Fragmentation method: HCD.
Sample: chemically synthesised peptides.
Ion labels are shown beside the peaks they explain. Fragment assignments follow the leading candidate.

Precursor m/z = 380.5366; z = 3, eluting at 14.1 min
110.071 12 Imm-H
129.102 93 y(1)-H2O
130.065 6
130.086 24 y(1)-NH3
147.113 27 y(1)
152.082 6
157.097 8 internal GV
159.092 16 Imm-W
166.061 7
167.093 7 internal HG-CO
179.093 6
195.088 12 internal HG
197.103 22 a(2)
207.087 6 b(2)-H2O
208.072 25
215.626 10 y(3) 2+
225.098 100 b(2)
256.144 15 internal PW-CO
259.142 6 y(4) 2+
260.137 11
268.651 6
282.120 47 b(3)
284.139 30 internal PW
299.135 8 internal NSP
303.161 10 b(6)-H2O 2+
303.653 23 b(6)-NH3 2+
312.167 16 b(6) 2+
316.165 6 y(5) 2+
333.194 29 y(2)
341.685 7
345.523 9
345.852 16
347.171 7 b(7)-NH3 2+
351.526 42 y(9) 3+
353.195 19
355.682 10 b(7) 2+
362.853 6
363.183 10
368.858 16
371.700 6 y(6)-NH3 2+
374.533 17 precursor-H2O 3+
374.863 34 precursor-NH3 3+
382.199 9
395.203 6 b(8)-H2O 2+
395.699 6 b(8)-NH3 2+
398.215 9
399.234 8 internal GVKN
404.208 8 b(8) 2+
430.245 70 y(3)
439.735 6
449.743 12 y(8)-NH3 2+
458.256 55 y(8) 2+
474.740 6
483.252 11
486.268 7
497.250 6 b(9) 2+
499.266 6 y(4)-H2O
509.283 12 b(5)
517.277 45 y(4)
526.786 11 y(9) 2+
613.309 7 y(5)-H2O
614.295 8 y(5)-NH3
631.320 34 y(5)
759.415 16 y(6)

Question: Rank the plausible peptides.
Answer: SHGVKNSPWK - 99%